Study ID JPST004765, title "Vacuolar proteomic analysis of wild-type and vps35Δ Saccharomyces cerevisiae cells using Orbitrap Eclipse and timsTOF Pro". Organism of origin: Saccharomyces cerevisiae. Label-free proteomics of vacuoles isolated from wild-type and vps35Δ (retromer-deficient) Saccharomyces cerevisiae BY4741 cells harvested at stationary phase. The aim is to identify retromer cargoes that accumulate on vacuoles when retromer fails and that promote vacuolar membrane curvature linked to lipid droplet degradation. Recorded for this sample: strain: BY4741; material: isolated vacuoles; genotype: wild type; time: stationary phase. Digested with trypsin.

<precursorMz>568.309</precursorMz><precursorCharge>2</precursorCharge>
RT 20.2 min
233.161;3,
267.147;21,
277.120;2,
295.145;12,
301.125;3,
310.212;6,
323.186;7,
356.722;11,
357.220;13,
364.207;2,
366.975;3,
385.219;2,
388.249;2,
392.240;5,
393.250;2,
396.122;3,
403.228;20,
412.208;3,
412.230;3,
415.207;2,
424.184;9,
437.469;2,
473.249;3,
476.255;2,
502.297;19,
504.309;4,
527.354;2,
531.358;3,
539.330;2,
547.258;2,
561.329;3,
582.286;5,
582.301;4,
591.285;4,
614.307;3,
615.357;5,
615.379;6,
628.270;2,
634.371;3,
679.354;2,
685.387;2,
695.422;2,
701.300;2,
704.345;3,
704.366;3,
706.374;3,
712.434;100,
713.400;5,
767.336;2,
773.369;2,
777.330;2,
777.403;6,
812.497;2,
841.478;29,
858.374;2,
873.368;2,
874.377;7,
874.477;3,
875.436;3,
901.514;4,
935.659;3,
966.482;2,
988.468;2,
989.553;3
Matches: {"FFEPIVIDR": "99%"}
Mods: none; Explained intensity: 59%; From protein: Protein ECM19 (ECM19, Q06011); Protein positions: 56-64; Neutral mass: 1134.603 Da; Order not shown by the fragments: I7-R9
Fragment assignments:
267.147 a2
277.120 FE internal
295.145 b2
310.212 PIV internal
356.722 y6 2+
385.219 y3-H2O
403.228 y3
412.230 y7-H2O 2+
424.184 b3
502.297 y4
615.379 y5
712.434 y6
841.478 y7